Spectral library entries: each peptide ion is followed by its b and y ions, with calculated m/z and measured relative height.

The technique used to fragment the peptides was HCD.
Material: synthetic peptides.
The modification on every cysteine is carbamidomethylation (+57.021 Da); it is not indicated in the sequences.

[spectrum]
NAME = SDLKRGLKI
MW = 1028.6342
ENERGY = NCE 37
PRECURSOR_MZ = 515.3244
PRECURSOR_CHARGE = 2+
m/z	intensity	label
132.102	410	y1
203.066	379	b2
260.197	400	y2
357.753	347	y6²⁺
414.295	526	y7²⁺
449.777	999	b8²⁺
586.404	305	y5
657.368	200	b6
714.498	862	y6
770.452	620	b7
827.583	273	y7
898.547	284	b8

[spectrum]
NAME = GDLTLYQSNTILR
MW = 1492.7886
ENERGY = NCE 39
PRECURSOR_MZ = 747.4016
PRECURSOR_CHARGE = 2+
m/z	intensity	label
173.056	70	b2
175.119	320	y1
286.140	250	b3
288.203	110	y2
387.187	260	b4
401.287	80	y3
500.271	20	b5
502.335	80	y4
616.378	110	y5
703.410	450	y6
831.468	529	y7
994.532	999	y8
1107.616	350	y9
1208.663	130	y10

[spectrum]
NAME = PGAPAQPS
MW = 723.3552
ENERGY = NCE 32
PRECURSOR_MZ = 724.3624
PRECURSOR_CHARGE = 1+
m/z	intensity	label
106.050	40	y1
155.081	50	b2
203.103	80	y2
226.119	290	b3
323.171	210	b4
331.161	70	y3
394.208	300	b5
499.251	370	y5
522.267	999	b6
570.288	60	y6

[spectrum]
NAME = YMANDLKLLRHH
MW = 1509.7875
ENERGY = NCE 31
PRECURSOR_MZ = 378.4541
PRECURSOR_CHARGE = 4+
m/z	intensity	label
156.077	999	y1
281.664	20	y4²⁺
293.136	70	y2
295.111	50	b2
306.199	90	y7³⁺
338.206	120	y5²⁺
366.148	20	b3
382.556	40	y9³⁺
402.254	280	y6²⁺
406.235	70	y10³⁺
406.894	10	b10³⁺
449.237	140	y3
449.915	20	y11³⁺
458.796	280	y7²⁺
516.309	230	y8²⁺
562.321	260	y4
573.331	330	y9²⁺
608.849	430	y10²⁺
675.405	380	y5
803.500	140	y6
916.584	30	y7
1031.611	20	y8

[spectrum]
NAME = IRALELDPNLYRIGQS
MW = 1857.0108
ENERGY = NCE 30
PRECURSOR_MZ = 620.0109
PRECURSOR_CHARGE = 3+
m/z	intensity	label
106.050	70	y1
234.108	30	y2
270.192	30	b2
291.130	20	y3
292.182	30	b5²⁺
341.230	10	b3
348.724	10	b6²⁺
404.214	30	y4
406.237	60	b7²⁺
418.735	10	y7²⁺
454.314	60	b4
454.764	30	b8²⁺
511.785	30	b9²⁺
524.283	390	y9²⁺
560.315	160	y5
568.327	50	b10²⁺
583.356	310	b5
696.440	140	b6
723.378	529	y6
727.909	120	b12²⁺
784.451	30	b13²⁺
811.467	999	b7
812.962	50	b14²⁺
836.462	230	y7
876.991	70	b15²⁺
908.520	10	b8
950.505	120	y8
1022.563	150	b9
1047.558	90	y9
1135.647	20	b10

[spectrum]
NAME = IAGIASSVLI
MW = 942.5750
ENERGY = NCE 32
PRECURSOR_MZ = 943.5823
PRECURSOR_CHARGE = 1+
m/z	intensity	label
185.128	190	b2
242.150	999	b3
245.186	170	y2
344.254	20	y3
355.234	440	b4
426.271	330	b5
513.303	120	b6
518.318	20	y5
589.356	30	y6
600.335	170	b7
699.404	370	b8
812.488	60	b9

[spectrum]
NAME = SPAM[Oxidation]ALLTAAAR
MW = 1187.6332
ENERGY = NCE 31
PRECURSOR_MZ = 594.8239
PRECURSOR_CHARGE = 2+
m/z	intensity	label
175.119	220	y1
185.092	390	b2
246.156	70	y2
256.129	380	b3
317.193	110	y3
388.230	190	y4
403.165	280	b4
467.263	60	y9²⁺
474.202	180	b5
489.278	579	y5
502.781	50	y10²⁺
551.308	639	y11²⁺
587.286	160	b6
602.362	919	y6
700.370	50	b7
715.446	729	y7
786.483	999	y8
872.455	20	b9
933.519	380	y9
943.492	20	b10
1004.556	350	y10